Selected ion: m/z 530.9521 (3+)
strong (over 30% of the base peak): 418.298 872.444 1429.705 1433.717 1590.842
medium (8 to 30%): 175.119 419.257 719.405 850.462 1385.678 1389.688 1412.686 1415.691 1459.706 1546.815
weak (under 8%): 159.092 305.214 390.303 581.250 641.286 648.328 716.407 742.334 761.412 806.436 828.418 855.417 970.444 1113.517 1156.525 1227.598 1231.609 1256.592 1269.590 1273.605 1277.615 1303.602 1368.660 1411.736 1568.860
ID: [+304.2071]-LWDLTTGTTTR plus a sodium ion in place of a proton (+21.982 Da), site not determined
Reliability: 40%
Competing matches: none close
Measured neutral mass: 1589.834 Da
Peak assignments:
- 159.092: imm. W
- 175.119: y1
- 305.214: intact tag
- 390.303: a1
- 418.298: b1
- 850.462: y8
- 970.444: y9-NH3
- 1156.525: y10-NH3
- 1590.842: precursor

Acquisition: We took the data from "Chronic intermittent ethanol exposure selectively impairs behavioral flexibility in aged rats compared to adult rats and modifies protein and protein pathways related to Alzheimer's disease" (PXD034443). The origin of the sample is Rattus norvegicus. The sample: material: hippocampus; time: aged (70 weeks old at start); tmt mix: ethanol gavage and water gavage rats; fraction: 14. Protease for the digest: trypsin. Mass spectrometer: Q Exactive HF.